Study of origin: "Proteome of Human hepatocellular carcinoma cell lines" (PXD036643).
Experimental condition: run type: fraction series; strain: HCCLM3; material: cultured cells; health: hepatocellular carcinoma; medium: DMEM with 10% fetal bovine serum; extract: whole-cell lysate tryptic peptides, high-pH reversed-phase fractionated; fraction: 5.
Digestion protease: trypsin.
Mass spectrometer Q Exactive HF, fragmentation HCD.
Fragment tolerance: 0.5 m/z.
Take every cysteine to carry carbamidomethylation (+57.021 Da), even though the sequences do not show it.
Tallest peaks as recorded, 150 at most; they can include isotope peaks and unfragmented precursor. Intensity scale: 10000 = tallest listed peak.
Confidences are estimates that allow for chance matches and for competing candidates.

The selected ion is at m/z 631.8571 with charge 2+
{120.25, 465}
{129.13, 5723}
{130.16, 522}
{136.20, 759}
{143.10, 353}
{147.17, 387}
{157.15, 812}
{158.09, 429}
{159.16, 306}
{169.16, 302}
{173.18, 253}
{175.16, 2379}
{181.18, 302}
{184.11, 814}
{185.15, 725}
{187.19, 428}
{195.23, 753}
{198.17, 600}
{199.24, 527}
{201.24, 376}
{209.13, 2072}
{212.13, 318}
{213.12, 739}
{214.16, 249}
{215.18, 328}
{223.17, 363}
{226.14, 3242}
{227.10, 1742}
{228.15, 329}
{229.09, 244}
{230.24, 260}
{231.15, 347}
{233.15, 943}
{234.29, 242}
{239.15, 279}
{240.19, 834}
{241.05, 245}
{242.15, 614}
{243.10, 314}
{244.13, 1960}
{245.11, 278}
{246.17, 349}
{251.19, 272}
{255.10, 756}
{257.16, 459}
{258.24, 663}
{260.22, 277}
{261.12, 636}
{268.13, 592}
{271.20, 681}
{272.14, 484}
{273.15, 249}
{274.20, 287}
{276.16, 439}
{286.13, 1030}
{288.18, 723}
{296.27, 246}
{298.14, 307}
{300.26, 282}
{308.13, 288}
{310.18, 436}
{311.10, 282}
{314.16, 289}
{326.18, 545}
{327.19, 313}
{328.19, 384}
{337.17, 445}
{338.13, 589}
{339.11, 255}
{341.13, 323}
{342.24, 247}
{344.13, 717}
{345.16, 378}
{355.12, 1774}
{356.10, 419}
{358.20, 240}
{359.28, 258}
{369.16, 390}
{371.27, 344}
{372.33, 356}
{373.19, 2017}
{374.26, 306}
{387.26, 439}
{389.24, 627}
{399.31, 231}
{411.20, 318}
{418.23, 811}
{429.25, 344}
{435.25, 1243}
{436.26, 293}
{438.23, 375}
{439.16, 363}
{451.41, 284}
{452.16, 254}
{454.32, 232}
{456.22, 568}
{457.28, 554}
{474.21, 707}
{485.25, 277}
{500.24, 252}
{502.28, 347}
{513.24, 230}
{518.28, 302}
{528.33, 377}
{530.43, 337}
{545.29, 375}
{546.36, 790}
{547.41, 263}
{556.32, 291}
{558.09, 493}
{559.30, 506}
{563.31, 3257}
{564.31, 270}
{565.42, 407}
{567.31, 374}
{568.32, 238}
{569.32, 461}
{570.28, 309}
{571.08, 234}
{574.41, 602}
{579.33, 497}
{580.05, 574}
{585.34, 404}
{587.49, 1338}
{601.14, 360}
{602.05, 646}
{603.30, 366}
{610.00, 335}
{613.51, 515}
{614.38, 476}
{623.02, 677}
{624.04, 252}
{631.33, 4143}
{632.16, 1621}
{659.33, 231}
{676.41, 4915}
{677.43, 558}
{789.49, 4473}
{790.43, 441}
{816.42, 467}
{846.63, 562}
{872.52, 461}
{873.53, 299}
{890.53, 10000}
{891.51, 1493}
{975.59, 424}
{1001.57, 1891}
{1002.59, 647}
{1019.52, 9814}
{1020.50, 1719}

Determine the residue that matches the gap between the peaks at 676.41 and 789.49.
Gap: 113.08 | Match: leucine or isoleucine (L/I) | Residue mass: 113.08

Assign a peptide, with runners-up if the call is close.
DKETLIQFLR (prob. 0.99)

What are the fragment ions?
- 157.15: y1-H2O
- 175.16: y1
- 226.14: b2-H2O
- 244.13: b2
- 271.20: y2-NH3
- 288.18: y2
- 355.12: b3-H2O
- 373.19: b3
- 374.26: b3 isotope
- 418.23: y3-NH3
- 435.25: y3
- 436.26: y3 isotope
- 456.22: b4-H2O
- 474.21: b4
- 563.31: y4
- 564.31: y4 isotope
- 569.32: b5-H2O
- 676.41: y5
- 677.43: y5 isotope
- 789.49: y6
- 790.43: y6 isotope
- 872.52: y7-H2O
- 890.53: y7
- 891.51: y7 isotope
- 975.59: b8
- 1001.57: y8-H2O
- 1019.52: y8
- 1020.50: y8 isotope

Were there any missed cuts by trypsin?
Missed after K2; count 1.